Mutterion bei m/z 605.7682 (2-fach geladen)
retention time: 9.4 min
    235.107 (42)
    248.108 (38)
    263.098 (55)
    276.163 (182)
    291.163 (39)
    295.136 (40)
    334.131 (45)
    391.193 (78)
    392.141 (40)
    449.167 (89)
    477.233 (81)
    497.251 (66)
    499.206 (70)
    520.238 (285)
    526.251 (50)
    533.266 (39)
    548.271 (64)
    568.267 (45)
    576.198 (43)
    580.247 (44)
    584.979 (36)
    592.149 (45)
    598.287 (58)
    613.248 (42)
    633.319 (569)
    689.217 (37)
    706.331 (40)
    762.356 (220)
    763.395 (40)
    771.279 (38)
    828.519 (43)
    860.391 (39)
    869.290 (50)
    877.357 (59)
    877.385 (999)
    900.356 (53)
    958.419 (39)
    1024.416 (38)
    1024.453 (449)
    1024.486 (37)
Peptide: DAFDEIEDTR [99%]
Molecular formula: C50H75N13O22
Calculated monoisotopic mass: 1209.5150 Da
Precursor mass error: +5.7 ppm
Cleavages seen: 7 of 9
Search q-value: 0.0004
Source protein: Beta-gamma crystallin domain containing 3 (Crybg3, A0A338P6N4)
Protein's organism: Mus musculus
Neutral mass: 1209.522 Da
Residues whose order the peaks leave open: D1-A2, T9-R10
Assignments: 877.385 = y7, 633.319 = y5, 1024.453 = y8, 520.238 = y4, 762.356 = y6, 276.163 = y2, 449.167 = b4, 391.193 = y3, 392.141 = int(FDE)

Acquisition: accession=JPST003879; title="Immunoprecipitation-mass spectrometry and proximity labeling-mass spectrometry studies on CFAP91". The sample originates from Mus musculus. The sample: method: nanoLC-MS/MS, timsTOF Pro. The peptides come from proteins digested with trypsin.